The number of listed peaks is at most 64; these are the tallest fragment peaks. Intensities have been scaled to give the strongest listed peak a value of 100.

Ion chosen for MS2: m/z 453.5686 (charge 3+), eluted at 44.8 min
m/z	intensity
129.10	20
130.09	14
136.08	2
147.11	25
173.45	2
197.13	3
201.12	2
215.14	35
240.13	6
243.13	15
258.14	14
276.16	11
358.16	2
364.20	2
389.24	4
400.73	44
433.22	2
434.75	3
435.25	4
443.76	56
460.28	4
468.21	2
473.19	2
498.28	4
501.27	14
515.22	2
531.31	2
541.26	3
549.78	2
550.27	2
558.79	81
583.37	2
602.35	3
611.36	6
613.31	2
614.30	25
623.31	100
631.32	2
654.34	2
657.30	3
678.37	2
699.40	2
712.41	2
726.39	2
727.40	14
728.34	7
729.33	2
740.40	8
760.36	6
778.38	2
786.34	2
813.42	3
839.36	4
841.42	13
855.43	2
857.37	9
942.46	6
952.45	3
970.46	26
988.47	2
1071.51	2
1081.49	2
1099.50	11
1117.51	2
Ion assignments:
ion	m/z
y1 +K	147.11
y2 +E	276.16
y3 +L	389.24
y4 +A	460.28
y5 +A	531.31
y6 +A	602.35
y8²⁺ +QR	443.76
y9²⁺ +D	501.27
y10²⁺ +D	558.79
y11²⁺ +E	623.31
b2 +LE	243.13
b3 +D	358.16
b4 +D	473.19
b9	970.46
y1-H2O	129.10
y1-NH3	130.09
y2-H2O	258.14
y8-H2O²⁺	434.75
y8-NH3²⁺	435.25
y10-H2O²⁺	549.78
y10-NH3²⁺	550.27
y11-H2O²⁺	614.30
b9-H2O	952.45
a2	215.14
a9	942.46
int. DDQR	515.22
Putative peptide: LEDDQRAAALEK
ID confidence: 0.99
PTMs: none | Mass error: +0.2 ppm | Matched intensity: 72% | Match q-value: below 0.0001 | Neutral mass: 1357.684 Da

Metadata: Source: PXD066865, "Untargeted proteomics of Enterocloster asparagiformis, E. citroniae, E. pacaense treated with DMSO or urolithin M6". The sample: material: cell lysate; treatment: vehicle (DMSO); time: 4 h. enzyme=trypsin. The data come from Orbitrap Fusion.